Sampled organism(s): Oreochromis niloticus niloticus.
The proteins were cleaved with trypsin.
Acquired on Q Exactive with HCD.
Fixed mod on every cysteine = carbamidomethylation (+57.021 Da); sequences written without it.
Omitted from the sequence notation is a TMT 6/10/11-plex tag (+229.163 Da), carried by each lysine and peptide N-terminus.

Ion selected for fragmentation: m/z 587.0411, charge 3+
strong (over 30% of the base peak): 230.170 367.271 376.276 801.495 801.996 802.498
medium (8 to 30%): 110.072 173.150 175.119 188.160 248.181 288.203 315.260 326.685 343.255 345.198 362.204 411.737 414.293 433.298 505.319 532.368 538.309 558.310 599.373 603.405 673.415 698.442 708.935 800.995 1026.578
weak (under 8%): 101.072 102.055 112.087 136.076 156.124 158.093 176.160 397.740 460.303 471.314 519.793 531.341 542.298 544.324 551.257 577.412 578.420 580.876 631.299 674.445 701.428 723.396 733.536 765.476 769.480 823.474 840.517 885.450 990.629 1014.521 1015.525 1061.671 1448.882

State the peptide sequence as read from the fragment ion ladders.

The neutral mass of the precursor (m/z 587.0411, 3+) is 1758.101 Da.

Here is the y series, read from the C-terminus and starting from water plus a proton (19.018):
y1 376.276: +357.258 = K(+229.16)
y2 733.536: +357.260 = K(+229.16)
y? 990.629: +257.093 = maybe C(+57.02) + P, or E + Q; order not shown
y? 1061.671: +71.042 = A
MH+ - last y ion: 697.44 = a stretch that the mass alone does not identify

b series, N-terminal end first, starting from the mass of a proton (1.007):
b1 343.255: +342.248 = L/I with the terminal +229.16
b2 414.293: +71.038 = A
b3 471.314: +57.021 = G
b4 599.373: +128.059 = Q
b5 698.442: +99.069 = V
b6 769.480: +71.038 = A
b7 840.517: +71.037 = A
b? 1026.578: +186.061 = maybe W, or A + D, or E + G; order not shown
How far from the last b ion to MH+ minus water? 714.52 = possibly K(+229.16) + K(+229.16)

The steps fix LAGQVAA[186.061]KK, where a mass stands for residues that they leave open. I and L are not distinguished.

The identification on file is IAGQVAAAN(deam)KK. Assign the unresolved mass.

The gap of 186.061 is AN(deam), calculated 186.064.
Peptide mass: 1758.097 Da (calculated).

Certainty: 99%
Fragment annotation:
101.07,immonium Q
230.17,whole tag
315.26,a(1)
343.26,b(1)
367.27,y(2)^2
376.28,y(1)
414.29,b(2)
460.30,y(4)^2
471.31,b(3)
531.34,y(6)^2
580.88,y(7)^2
599.37,b(4)
673.42,y(9)^2
698.44,b(5)
708.94,y(10)^2
733.54,y(2)
769.48,b(6)
840.52,b(7)
990.63,y(5)
1026.58,b(9)
1061.67,y(6)